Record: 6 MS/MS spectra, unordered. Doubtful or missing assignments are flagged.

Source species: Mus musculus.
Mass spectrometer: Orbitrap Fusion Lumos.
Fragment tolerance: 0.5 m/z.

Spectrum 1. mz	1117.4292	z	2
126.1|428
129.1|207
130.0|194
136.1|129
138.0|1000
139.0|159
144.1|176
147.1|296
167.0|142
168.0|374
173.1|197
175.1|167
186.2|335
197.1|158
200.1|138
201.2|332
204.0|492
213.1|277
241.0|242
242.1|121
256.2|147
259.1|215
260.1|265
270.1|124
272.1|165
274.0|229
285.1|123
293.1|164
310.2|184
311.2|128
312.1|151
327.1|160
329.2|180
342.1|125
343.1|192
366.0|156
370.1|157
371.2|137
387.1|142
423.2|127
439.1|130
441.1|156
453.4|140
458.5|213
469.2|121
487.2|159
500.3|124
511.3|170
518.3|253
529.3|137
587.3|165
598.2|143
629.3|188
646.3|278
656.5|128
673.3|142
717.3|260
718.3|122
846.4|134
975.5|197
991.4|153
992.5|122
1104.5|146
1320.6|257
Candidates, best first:
1. AES(ph)SDSGAESEEEEAQEELK - 45%
2. AESSDS(ph)GAESEEEEAQEELK - 30%
3. AESS(ph)DSGAESEEEEAQEELK - 20%
Ions assigned for the leading candidate: 129.1 (y(1)-H2O), 147.1 (y(1)), 173.1 (a(2)), 201.2 (b(2)), 260.1 (y(2)), 270.1 (b(3)-H3PO4), 500.3 (y(4)-H2O), 518.3 (y(4)), 629.3 (y(5)-NH3 or a(6)), 646.3 (y(5)), 717.3 (y(6)), 718.3 (y(6) M+1), 846.4 (y(7)), 975.5 (y(8)), 1104.5 (y(9)), 1320.6 (y(11))

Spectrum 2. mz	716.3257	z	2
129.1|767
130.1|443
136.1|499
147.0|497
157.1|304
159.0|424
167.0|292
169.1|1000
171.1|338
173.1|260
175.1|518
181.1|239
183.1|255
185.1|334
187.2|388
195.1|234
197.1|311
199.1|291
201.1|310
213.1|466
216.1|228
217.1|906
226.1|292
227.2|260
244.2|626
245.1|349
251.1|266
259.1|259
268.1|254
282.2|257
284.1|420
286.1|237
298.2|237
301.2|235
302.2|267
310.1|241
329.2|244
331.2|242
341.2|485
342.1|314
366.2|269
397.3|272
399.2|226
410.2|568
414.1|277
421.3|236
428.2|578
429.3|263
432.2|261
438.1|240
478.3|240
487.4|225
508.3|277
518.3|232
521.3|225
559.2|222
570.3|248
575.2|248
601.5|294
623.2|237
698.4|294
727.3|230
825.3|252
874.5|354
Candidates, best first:
1. IMNTFS(ph)VMPSPK - 90%
2. IMNTFSVMPS(ph)PK - 5%
Calculated monoisotopic mass: 1430.6339 Da; Cleavages seen: 5 of 11; Stretches of unproven order: I1-F5, S6-V7, P9-S10
Ions assigned for the leading candidate: 129.1 (y(1)-H2O), 147.0 (y(1)), 217.1 (a(2)), 226.1 (y(2)-H2O), 244.2 (y(2)), 331.2 (y(3) or a(3)), 341.2 (b(3)-H2O), 428.2 (y(4)), 432.2 (a(4)), 559.2 (y(5)), 727.3 (y(7)-H3PO4), 825.3 (y(7)), 874.5 (y(8)-H3PO4)

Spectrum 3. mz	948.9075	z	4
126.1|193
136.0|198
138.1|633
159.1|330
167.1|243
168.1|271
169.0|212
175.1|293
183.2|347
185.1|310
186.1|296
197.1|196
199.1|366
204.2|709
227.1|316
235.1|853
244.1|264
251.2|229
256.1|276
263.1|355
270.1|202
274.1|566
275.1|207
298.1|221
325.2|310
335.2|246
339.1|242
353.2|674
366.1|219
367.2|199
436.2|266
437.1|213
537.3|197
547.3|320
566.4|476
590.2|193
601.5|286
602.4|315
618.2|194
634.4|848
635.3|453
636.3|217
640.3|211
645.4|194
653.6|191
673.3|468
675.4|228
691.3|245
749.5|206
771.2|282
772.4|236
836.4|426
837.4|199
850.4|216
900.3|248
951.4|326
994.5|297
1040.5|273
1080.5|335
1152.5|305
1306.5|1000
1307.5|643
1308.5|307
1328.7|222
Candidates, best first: no reliable match

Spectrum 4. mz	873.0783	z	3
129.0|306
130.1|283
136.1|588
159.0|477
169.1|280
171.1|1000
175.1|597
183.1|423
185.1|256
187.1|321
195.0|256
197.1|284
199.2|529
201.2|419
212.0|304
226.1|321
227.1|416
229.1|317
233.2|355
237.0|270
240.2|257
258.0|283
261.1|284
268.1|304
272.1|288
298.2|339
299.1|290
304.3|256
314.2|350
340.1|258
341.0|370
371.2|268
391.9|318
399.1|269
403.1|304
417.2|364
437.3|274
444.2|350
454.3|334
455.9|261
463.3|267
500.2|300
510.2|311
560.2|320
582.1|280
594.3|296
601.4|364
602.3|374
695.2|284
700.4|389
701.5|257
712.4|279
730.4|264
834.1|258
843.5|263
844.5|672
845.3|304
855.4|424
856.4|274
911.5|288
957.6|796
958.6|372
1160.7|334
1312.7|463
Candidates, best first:
1. VVDAS(ph)EDEHELNQLLNEALLER isolated at M+1 - 99%
Calculated monoisotopic mass: 2615.2116 Da; Cleavages seen: 11 of 21; Stretches of unproven order: A4-E8, H9-L11, N12-L14, A18-L19
Ions assigned: 171.1 (a(2)), 175.1 (y(1)), 199.2 (b(2)), 304.3 (y(2)), 314.2 (b(3)), 417.2 (y(3)), 463.3 (b(8)++), 601.4 (y(5)), 712.4 (y(6)-H2O), 730.4 (y(6)), 844.5 (y(7)), 845.3 (y(7) M+1), 957.6 (y(8)), 958.6 (y(8) M+1), 1160.7 (y(20)-H3PO4++), 1312.7 (y(11))

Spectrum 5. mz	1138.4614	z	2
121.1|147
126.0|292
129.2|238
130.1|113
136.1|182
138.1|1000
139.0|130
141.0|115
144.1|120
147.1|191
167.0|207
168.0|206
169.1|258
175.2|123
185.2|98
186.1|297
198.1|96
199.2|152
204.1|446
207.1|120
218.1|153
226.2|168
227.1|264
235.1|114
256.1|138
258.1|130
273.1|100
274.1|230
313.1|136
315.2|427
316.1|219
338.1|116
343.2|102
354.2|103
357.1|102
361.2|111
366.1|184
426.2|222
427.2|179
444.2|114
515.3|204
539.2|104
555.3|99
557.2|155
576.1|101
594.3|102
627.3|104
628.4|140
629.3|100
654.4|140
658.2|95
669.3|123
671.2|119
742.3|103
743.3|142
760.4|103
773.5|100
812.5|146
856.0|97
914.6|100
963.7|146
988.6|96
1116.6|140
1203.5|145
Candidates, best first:
1. YAGS(ph)GEEDALSEEDDLAEPAK - 95%
2. YAGSGEEDALS(ph)EEDDLAEPAK - 5%
Calculated monoisotopic mass: 2274.9053 Da; Cleavages seen: 10 of 20; Stretches of unproven order: Y1-A2, G3-L10, E12-D14
Ions assigned for the leading candidate: 129.2 (y(1)-H2O), 147.1 (y(1)), 207.1 (a(2)), 218.1 (y(2)), 235.1 (b(2)), 274.1 (b(3)-H2O), 315.2 (y(3)), 361.2 (b(4)-H3PO4), 426.2 (y(4)-H2O), 444.2 (y(4)), 515.3 (y(5)), 627.3 (b(6)-H2O), 628.4 (y(6)), 743.3 (y(7)), 1116.6 (y(10)), 1203.5 (y(11))

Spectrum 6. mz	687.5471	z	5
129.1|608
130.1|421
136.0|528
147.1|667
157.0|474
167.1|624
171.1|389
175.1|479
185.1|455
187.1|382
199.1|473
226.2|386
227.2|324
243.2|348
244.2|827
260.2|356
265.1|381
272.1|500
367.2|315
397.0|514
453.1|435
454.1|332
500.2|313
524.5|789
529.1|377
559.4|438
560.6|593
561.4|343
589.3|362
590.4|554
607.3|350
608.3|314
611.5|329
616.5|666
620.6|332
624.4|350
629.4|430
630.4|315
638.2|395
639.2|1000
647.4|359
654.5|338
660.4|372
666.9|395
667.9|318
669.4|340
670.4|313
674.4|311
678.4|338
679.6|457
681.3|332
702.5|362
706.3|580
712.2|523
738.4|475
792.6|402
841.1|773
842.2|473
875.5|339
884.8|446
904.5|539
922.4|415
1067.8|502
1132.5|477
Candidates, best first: not identified